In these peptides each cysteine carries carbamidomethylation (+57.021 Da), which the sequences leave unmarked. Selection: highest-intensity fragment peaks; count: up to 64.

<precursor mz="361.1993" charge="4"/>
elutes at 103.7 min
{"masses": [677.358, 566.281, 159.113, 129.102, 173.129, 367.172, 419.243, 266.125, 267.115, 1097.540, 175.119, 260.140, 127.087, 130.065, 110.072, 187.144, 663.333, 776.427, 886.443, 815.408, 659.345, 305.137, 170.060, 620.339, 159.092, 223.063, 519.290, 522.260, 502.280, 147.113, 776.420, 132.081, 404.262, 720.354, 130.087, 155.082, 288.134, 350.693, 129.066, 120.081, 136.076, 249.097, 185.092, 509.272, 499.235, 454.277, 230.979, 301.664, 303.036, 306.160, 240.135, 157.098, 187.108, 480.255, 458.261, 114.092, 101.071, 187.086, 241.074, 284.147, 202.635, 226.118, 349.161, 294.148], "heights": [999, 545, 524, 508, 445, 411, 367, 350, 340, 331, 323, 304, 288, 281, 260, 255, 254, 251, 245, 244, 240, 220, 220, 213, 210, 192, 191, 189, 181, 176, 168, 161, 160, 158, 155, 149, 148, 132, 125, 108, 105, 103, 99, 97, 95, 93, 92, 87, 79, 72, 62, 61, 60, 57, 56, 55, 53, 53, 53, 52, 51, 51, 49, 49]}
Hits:
1) HQTLSVVGTDTKR	0.99
Chemical formula: C60H104N20O21 | Intensity explained: 30% | Bond coverage: 10 of 12 | Residues whose order the peaks leave open: H1-Q2, T11-K12
Peak labels: 101.071 imm Q, 110.072 imm H, 175.119 y1, 202.635 y3(2+), 249.097 b2-NH3, 266.125 b2, 284.147 b5(2+), 301.664 y5-H2O(2+), 349.161 b3-H2O, 367.172 b3, 404.262 y3, 480.255 b4, 519.290 y4, 620.339 y5, 659.345 y6-H2O, 677.358 y6, 776.427 y7

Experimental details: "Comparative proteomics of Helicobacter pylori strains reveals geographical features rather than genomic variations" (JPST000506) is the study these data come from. Sample details: organism: Helicobacter pylori. Enzymatic digestion was performed using trypsin.